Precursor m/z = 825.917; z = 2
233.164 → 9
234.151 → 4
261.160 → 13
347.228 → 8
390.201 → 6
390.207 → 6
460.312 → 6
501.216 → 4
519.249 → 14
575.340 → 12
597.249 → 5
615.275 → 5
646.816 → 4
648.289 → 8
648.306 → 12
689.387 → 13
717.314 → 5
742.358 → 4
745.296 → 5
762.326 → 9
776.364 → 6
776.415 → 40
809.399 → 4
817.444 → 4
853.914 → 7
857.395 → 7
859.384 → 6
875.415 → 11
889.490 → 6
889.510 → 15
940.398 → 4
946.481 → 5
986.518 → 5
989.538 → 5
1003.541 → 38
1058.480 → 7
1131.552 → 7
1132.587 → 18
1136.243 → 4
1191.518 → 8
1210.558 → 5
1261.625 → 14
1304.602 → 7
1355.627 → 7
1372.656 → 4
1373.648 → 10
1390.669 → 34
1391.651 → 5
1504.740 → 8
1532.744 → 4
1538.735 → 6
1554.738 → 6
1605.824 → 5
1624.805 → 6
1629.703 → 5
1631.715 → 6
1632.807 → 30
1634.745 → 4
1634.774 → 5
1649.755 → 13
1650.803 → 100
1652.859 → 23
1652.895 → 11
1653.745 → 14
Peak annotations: [(347.228, "y3 +LSK"), (460.312, "y4 +I"), (575.340, "y5 +D"), (689.387, "y6 +N"), (776.415, "y7 +S"), (889.490, "y8 +L"), (1003.541, "y9 +N"), (1132.587, "y10 +E"), (1261.625, "y11 +E"), (1390.669, "y12 +E"), (261.160, "b2 +FI"), (390.201, "b3 +E"), (519.249, "b4 +E"), (648.289, "b5 +E"), (762.326, "b6 +N"), (875.415, "b7 +L"), (1191.518, "b10 +SND"), (1304.602, "b11 +I"), (986.518, "y9-NH3"), (1372.656, "y12-H2O"), (1373.648, "y12-NH3"), (745.296, "b6-NH3"), (857.395, "b7-H2O"), (1058.480, "b9-H2O"), (233.164, "a2"), (501.216, "internal IEEE")]
Rank 1: FIEEENLSNDILSK (confidence 99%)
Modified residues: none
Elemental formula: C72H115N17O27
Calculated mass: 1649.8148 Da
Explained intensity: 46%
Cleavages seen: 10 of 13
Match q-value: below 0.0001
Measured neutral mass: 1649.819 Da
Order taken from the database: F1-I2, L12-K14

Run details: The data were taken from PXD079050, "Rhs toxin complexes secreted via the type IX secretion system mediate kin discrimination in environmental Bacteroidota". Species: Chryseobacterium nematophagum. Experimental condition: material: culture supernatant (secreted proteins); time: overnight culture; extract: TCA precipitation. Proteins were proteolysed with trypsin. The measurements were made on timsTOF HT.